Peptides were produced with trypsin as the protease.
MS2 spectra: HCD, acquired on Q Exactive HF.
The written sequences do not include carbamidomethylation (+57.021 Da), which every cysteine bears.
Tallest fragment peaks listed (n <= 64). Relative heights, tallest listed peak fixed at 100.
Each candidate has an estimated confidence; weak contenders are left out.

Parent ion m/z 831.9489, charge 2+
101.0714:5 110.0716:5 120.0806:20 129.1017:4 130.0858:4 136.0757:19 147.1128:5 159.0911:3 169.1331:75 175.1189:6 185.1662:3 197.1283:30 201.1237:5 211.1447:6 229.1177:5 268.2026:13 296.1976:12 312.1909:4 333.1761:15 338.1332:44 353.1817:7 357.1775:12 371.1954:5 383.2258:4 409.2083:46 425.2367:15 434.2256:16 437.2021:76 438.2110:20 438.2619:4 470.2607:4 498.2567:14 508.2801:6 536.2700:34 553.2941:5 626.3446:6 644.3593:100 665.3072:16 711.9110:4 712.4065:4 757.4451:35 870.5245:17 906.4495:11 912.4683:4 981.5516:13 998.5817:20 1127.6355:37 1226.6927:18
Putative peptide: [-17.0265]-QEPVVEQLLPLTADK
Reliability: confident, 99%
PTMs: cyclisation to pyroglutamate on the N-terminus
Chemical formula: C75H123N17O25
Theoretical neutral mass: 1661.8876 Da
Intensity explained: 86%
Residues whose order the peaks leave open: Q1-E2, P10-L11, A13-D14
Labelled peaks:
m/z 101.0714: immonium Q
m/z 129.1017: y(1)-H2O
m/z 130.0858: y(1)-NH3
m/z 147.1128: y(1)
m/z 169.1331: internal PV-CO
m/z 197.1283: internal PV
m/z 201.1237: internal VE-CO
m/z 211.1447: internal LP
m/z 229.1177: internal VE
m/z 296.1976: internal PVV
m/z 312.1909: internal PLT
m/z 333.1761: y(3)
m/z 338.1332: b(3)
m/z 357.1775: internal VEQ
m/z 383.2258: internal PLTA
m/z 409.2083: a(4)
m/z 425.2367: internal EPVV
m/z 434.2256: y(4)
m/z 437.2021: b(4)
m/z 470.2607: internal VEQL
m/z 498.2567: internal PLTAD
m/z 536.2700: b(5)
m/z 553.2941: internal PVVEQ
m/z 626.3446: y(6)-H2O
m/z 644.3593: y(6)
m/z 665.3072: b(6)
m/z 711.9110: y(13)²⁺
m/z 712.4065: y(13)²⁺ isotope
m/z 757.4451: y(7)
m/z 870.5245: y(8)
m/z 906.4495: b(8)
m/z 981.5516: y(9)-NH3
m/z 998.5817: y(9)
m/z 1127.6355: y(10)
m/z 1226.6927: y(11)